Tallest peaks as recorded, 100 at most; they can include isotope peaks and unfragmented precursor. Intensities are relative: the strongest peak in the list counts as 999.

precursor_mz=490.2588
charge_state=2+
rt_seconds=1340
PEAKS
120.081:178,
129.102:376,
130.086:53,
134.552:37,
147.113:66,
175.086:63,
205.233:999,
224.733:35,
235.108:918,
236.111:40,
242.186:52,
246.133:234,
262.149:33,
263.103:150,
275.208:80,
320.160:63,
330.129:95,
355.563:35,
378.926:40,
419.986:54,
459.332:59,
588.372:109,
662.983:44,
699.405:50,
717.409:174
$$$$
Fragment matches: y(1)+ (147.113), y(2)+ (275.208), y(4)+ (459.332), y(5)+ (588.372), y(6)+ (717.409), b(2)+ (263.103), y(1)-H2O+ (129.102), y(1)-NH3+ (130.086), y(6)-H2O+ (699.405), a(2)+ (235.108), internal LK (242.186), internal EEA (330.129), immonium F (120.081), a(2)+ 13C (236.111)
ID: DFEEALKK
Match probability: 99%
Calculated monoisotopic mass: 978.5022 Da
Precursor mass error: +0.9 ppm
Cleavages seen: 5 of 7
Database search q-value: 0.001
Neutral mass: 978.503 Da
Order not shown by the fragments: D1-F2, A5-L6

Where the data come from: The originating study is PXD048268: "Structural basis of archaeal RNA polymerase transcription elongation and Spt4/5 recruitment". Sampled organism(s): Pyrococcus furiosus. Sample conditions: strain: HisOnly; material: His-tag affinity eluate from cell lysate; genotype: plasmid expressing 6xHis-tag only; treatment: pulldown bait: His-tag only (control); time: 12 hours growth; medium: half-strength SME with yeast extract, peptone, pyruvate; setting: 95 °C, anaerobic. Cleavage enzyme: trypsin. Mass spectrometer used: Q Exactive HF.